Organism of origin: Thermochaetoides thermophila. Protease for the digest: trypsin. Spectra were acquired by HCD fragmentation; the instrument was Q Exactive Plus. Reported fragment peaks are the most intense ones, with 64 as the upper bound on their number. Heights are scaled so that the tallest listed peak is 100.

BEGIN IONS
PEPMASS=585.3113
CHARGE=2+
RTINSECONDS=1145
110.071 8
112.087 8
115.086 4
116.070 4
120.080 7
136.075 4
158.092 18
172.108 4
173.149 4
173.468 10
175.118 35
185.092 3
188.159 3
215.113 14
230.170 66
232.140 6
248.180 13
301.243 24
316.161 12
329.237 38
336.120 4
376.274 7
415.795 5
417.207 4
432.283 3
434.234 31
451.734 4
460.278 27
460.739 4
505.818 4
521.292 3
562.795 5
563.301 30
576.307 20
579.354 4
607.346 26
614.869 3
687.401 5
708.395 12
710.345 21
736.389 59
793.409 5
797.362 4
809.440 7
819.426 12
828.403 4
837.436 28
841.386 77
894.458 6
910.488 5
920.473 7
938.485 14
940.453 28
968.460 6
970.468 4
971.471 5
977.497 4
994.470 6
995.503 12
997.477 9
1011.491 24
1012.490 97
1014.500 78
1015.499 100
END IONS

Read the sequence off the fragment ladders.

The precursor m/z of 585.3113 at charge 2+ translates to a neutral mass of 1168.608 Da.

y series, read from the C-terminus, starting from water plus a proton (19.018):
y1 175.118: +156.100 = R
y2 232.140: +57.022 = G
y4 434.234: +202.094 = a gap (could be A + M, or T + T, in either order)
y6 710.345: +276.111 = a gap (could be E + F, in either order)
y7 841.386: +131.041 = M
End of the y ladder to MH+: 328.23 = V with the terminal +229.16

The b ladder begins at 1.007 (a proton) and is read from the N-terminus:
b1 329.237: +328.230 = V with the terminal +229.16
b2 460.278: +131.041 = M
b3 607.346: +147.068 = F
b4 736.389: +129.043 = E
b5 837.436: +101.047 = T
b6 938.485: +101.049 = T
b7 995.503: +57.018 = G
Step from the last b ion to MH+ less water: 156.10 = R

The match is [TMT6plex]-VMFETTGR (calculated mass 1168.611 Da).

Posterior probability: 99%
Marked peaks:
- 175.118: y1
- 232.140: y2
- 434.234: y4
- 710.345: y6
- 841.386: y7
- 329.237: b1
- 460.278: b2
- 607.346: b3
- 736.389: b4
- 837.436: b5
- 938.485: b6
- 995.503: b7
- 158.092: y1-NH3
- 215.113: y2-NH3
- 316.161: y3-NH3
- 417.207: y4-NH3
- 819.426: b5-H2O
- 920.473: b6-H2O
- 977.497: b7-H2O
- 301.243: a1
- 432.283: a2
- 579.354: a3
- 708.395: a4
- 809.440: a5
- 910.488: a6
- 576.307: precursor-H2O^2
- 112.087: imm(R-NH3)
- 120.080: imm(F)
- 230.170: tag ion